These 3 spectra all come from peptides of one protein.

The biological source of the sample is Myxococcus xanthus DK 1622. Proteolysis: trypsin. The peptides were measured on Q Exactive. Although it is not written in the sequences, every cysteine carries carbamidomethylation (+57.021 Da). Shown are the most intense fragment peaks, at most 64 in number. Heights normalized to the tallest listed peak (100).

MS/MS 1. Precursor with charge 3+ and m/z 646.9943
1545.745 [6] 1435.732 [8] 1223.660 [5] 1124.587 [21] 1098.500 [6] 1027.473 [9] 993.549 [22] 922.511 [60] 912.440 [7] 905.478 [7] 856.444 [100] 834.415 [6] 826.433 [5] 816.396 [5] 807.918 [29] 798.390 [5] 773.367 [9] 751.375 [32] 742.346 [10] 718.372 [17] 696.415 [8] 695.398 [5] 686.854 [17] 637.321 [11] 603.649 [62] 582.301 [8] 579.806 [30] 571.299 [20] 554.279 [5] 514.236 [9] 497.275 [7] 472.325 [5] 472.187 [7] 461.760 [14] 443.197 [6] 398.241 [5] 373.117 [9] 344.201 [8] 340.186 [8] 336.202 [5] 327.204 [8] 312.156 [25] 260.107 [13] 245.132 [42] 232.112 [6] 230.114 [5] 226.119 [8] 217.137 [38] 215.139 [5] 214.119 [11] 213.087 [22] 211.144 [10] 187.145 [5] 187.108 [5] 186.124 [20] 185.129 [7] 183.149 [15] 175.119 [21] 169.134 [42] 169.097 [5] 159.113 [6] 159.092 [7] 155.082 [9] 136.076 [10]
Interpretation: LMVCPDVMAPESHALLR
Assignment confidence: 0.99
Marked peaks: 175.119 is y1+, 217.137 is a2+, 245.132 is b2+, 312.156 is int(PDV), 344.201 is b3+, 373.117 is int(CPD), 443.197 is int(PDVM), 461.760 is y8++, 472.187 is int(VCPD), 472.325 is y4+, 497.275 is y9++, 514.236 is int(PDVMA), 554.279 is y10-NH3++, 696.415 is y6+, 718.372 is y13++, 798.390 is y14++, 905.478 is y8-NH3+, 922.511 is y8+, 993.549 is y9+, 1124.587 is y10+, 1223.660 is y11+, 1435.732 is y13+

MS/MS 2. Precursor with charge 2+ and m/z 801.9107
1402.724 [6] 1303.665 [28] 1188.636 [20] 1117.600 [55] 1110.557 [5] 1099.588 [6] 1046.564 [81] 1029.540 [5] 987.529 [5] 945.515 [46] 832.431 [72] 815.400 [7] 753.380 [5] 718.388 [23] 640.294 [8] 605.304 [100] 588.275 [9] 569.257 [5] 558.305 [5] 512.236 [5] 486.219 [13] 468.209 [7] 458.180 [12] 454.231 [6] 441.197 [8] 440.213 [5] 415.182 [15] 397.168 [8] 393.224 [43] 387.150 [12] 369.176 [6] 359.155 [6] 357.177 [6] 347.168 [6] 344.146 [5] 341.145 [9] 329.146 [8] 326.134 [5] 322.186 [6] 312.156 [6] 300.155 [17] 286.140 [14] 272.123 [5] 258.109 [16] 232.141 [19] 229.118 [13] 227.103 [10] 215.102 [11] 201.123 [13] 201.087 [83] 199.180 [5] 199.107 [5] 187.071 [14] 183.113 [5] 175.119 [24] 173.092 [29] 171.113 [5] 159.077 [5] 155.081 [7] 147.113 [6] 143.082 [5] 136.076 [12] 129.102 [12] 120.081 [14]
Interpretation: AEVDAATLNIPDAFR
Assignment confidence: 0.99
Marked peaks: 120.081 is imm. F, 143.082 is int(AA), 159.077 is int(DA-CO), 173.092 is a2+, 175.119 is y1+, 187.071 is int(DA), 201.087 is b2+, 201.123 is int(EV-CO), 215.102 is int(VD), 229.118 is int(EV), 258.109 is int(DAA), 286.140 is int(VDA), 300.155 is b3+, 322.186 is y2+, 326.134 is int(EVD-H2O), 344.146 is int(EVD), 357.177 is int(VDAA), 359.155 is int(DAAT), 393.224 is y3+, 397.168 is b4-H2O+, 415.182 is b4+, 440.213 is int(NIPD), 468.209 is b5-H2O+, 486.219 is b5+, 588.275 is y5-NH3+, 605.304 is y5+, 640.294 is b7-H2O+, 718.388 is y6+, 753.380 is b8-H2O+, 815.400 is y7-NH3+, 832.431 is y7+, 945.515 is y8+, 1029.540 is y9-NH3+, 1046.564 is y9+, 1099.588 is y10-H2O+, 1117.600 is y10+, 1188.636 is y11+, 1303.665 is y12+, 1402.724 is y13+

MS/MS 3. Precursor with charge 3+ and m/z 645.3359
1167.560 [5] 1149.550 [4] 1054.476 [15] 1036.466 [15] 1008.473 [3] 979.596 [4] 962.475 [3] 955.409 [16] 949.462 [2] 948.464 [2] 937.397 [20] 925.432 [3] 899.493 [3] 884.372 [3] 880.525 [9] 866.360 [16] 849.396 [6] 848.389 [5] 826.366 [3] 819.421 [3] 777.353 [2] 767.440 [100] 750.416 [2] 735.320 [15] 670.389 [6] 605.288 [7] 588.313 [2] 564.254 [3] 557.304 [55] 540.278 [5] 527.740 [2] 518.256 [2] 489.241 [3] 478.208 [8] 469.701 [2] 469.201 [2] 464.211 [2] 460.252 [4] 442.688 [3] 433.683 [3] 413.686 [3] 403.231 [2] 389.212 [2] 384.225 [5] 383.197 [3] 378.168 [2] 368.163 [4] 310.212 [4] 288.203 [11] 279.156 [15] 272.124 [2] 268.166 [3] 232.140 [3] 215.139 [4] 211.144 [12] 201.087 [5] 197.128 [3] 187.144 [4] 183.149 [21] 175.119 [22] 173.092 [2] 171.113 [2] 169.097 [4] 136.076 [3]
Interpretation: EPAFHGNMAVLPLPAVDR
Assignment confidence: 0.99
Marked peaks: 169.097 is int(PA), 171.113 is int(AV), 175.119 is y1+, 183.149 is int(LP-CO), 211.144 is int(LP), 268.166 is int(PAV), 279.156 is y5++, 310.212 is int(VLP), 368.163 is b7-H2O++, 384.225 is y7++, 389.212 is y3+, 433.683 is b8-H2O++, 442.688 is b8++, 460.252 is y4+, 469.201 is b9-H2O++, 469.701 is b9-H2O++ M+1, 478.208 is b9++, 527.740 is b10++, 540.278 is y5-NH3+, 557.304 is y5+, 564.254 is b5-H2O+, 670.389 is y6+, 735.320 is b7-H2O+, 750.416 is y7-NH3+, 767.440 is y7+, 866.360 is b8-H2O+, 880.525 is y8+, 884.372 is b8+, 937.397 is b9-H2O+, 955.409 is b9+, 979.596 is y9+, 1036.466 is b10-H2O+, 1054.476 is b10+, 1149.550 is b11-H2O+, 1167.560 is b11+

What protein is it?
Amidinotransferase family protein (MXAN_6903, Q1CX56).

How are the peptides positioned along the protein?
EPAFHGNMAVLPLPAVDR (164-181), LMVCPDVMAPESHALLR (182-198), AEVDAATLNIPDAFR (272-286).

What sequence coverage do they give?
Coverage 17% (50/298 residues).